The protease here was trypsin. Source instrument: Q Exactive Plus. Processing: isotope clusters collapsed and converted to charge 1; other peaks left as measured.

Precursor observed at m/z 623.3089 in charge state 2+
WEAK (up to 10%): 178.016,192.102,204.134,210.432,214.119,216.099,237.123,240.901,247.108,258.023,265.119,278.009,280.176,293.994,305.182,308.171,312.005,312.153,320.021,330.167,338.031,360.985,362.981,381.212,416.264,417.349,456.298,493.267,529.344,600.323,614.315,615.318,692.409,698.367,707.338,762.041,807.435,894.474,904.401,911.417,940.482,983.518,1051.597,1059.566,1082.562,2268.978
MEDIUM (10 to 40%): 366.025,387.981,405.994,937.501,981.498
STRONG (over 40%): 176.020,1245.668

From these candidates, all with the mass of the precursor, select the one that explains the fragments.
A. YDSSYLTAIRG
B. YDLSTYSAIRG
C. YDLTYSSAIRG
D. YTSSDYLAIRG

D, namely YTSSDYLAIRG. A count of matched b and y ions gives 2 for A, 2 for B, 2 for C and 8 for D.

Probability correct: 0.99
Labelled peaks:
981.498 → y9
237.123 → a2
265.119 → b2
1082.562 → y10
529.344 → y5
692.409 → y6
894.474 → y8
416.264 → y4
614.315 → precursor-H2O++
807.435 → y7
247.108 → b2-H2O